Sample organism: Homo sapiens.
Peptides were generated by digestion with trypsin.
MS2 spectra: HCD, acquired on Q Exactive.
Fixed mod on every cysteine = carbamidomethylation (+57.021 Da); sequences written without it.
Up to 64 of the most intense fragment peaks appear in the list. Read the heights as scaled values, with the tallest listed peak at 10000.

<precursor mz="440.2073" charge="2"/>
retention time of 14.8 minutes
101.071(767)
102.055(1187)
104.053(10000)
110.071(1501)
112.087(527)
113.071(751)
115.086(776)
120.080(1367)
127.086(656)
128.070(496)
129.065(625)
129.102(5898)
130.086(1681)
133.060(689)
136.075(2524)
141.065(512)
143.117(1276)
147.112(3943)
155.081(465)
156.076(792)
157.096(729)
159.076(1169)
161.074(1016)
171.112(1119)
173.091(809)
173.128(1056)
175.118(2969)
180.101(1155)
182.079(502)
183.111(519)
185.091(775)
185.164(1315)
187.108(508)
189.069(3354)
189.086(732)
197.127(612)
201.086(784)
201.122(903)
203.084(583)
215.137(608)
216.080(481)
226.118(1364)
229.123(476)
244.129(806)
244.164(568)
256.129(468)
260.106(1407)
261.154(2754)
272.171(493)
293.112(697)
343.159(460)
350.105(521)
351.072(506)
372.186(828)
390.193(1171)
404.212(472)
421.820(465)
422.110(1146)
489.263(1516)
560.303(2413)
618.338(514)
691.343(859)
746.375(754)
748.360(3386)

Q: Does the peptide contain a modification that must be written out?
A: Modifications to report: none.

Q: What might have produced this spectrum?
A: MGMAVENK
ID confidence: firm, 99%

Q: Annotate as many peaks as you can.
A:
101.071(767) [n/a]
102.055(1187) [Imm-E]
104.053(10000) [Imm-M]
110.071(1501) [n/a]
112.087(527) [n/a]
113.071(751) [n/a]
115.086(776) [n/a]
120.080(1367) [n/a]
127.086(656) [n/a]
128.070(496) [n/a]
129.065(625) [n/a]
129.102(5898) [y1-H2O]
130.086(1681) [y1-NH3]
133.060(689) [n/a]
136.075(2524) [n/a]
141.065(512) [n/a]
143.117(1276) [internal AV-CO]
147.112(3943) [y1]
155.081(465) [n/a]
156.076(792) [n/a]
157.096(729) [n/a]
159.076(1169) [n/a]
161.074(1016) [a2]
171.112(1119) [internal AV]
173.091(809) [n/a]
173.128(1056) [n/a]
175.118(2969) [n/a]
180.101(1155) [n/a]
182.079(502) [n/a]
183.111(519) [n/a]
185.091(775) [n/a]
185.164(1315) [n/a]
187.108(508) [n/a]
189.069(3354) [b2]
189.086(732) [n/a]
197.127(612) [n/a]
201.086(784) [n/a]
201.122(903) [n/a]
203.084(583) [internal MA]
215.137(608) [n/a]
216.080(481) [n/a]
226.118(1364) [n/a]
229.123(476) [n/a]
244.129(806) [y2-NH3]
244.164(568) [n/a]
256.129(468) [n/a]
260.106(1407) [internal GMA]
261.154(2754) [y2]
272.171(493) [n/a]
293.112(697) [n/a]
343.159(460) [internal VEN]
350.105(521) [n/a]
351.072(506) [n/a]
372.186(828) [y3-H2O]
390.193(1171) [y3]
404.212(472) [n/a]
421.820(465) [n/a]
422.110(1146) [n/a]
489.263(1516) [y4]
560.303(2413) [y5]
618.338(514) [n/a]
691.343(859) [y6]
746.375(754) [n/a]
748.360(3386) [y7]

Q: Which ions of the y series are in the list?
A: y1, y2, y3, y4, y5, y6 and y7.

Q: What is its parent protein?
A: Eukaryotic translation initiation factor 3 subunit M (EIF3M, Q7L2H7), residues 283 to 290.

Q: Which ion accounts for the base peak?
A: The identity of the m/z 104.053 peak is Imm-M: the immonium ion of methionine.

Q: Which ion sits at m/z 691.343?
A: Peak m/z 691.343 -> y6: the last 6 residues (MAVENK), charge 1+.